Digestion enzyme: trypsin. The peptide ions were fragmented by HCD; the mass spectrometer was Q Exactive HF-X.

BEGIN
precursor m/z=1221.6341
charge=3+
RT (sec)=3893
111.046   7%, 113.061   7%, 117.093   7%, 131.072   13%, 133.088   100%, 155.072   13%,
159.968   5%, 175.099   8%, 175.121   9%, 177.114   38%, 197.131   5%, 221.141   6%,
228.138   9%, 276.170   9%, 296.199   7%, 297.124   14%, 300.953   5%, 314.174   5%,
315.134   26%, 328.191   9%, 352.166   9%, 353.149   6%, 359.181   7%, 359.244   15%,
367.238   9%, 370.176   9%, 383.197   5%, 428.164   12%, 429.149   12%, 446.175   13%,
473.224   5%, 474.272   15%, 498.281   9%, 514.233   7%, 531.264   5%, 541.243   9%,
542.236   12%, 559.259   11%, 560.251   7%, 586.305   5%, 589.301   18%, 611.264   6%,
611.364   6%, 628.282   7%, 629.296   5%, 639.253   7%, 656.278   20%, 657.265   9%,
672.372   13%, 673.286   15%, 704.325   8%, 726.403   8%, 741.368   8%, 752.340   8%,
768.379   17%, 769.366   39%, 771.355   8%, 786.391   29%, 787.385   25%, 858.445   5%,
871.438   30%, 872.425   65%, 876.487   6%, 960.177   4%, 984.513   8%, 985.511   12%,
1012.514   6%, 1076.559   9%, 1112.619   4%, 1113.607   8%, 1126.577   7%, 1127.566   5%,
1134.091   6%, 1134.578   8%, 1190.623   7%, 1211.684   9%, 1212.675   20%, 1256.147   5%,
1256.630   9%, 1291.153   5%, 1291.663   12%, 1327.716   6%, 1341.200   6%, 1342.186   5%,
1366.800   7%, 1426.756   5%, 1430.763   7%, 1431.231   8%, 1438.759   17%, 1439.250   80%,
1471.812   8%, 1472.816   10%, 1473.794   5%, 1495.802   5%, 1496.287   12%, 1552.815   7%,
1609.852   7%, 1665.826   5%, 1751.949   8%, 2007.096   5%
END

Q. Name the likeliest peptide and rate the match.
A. EANMLNIPVVAMIDTNANPEVVDVKIPAN(+0.98)DDAIR 98%

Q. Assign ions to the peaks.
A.
  175.121 y1 +R
  359.244 y3 +AI
  474.272 y4 +D
  589.301 y5 +D
  704.325 y6 +N(+0.98)
  872.425 y8 +PA
  985.511 y9 +I
  1113.607 y10 +K
  1212.675 y11 +V
  1327.716 y12 +D
  1426.756 y13 +V
  1751.949 y16 +PEV
  876.487 y16²⁺
  1076.559 y20²⁺
  1134.091 y21²⁺ +D
  1190.623 y22²⁺ +I
  1256.147 y23²⁺ +M
  1291.663 y24²⁺ +A
  1341.200 y25²⁺ +V
  1439.250 y27²⁺ +PV
  1495.802 y28²⁺ +I
  1552.815 y29²⁺ +N
  315.134 b3 +EAN
  446.175 b4 +M
  559.259 b5 +L
  786.391 b7 +NI
  1430.763 y27-NH3²⁺
  297.124 b3-H2O
  428.164 b4-H2O
  429.149 b4-NH3
  541.243 b5-H2O
  542.236 b5-NH3
  656.278 b6-NH3
  768.379 b7-H2O
  769.366 b7-NH3
  531.264 a5
  197.131 int. PV
  228.138 int. LN
  296.199 int. PVV
  314.174 int. VVD
  328.191 int. EVV
  359.181 int. NML
  367.238 int. PVVA
  473.224 int. NMLN
  498.281 int. PVVAM
  611.364 int. PVVAMI

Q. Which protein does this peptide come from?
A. Small ribosomal subunit protein uS2 (rpsB, A0ABS7V4V1, Leuconostoc gelidum), residues 175 to 208 (other genes whose proteins hold it: 1).

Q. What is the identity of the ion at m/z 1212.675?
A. mz=1212.675; ion=y11; description=the last 11 residues (VKIPANDDAIR), charge 1+

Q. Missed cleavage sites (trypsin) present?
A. Missed cleavages: 1; C-terminal to K25.

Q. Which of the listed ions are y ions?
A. y1, y3, y4, y5, y6, y8, y9, y10, y11, y12, y13, y16, y20, y21, y22, y23, y24, y25, y27, y28 and y29.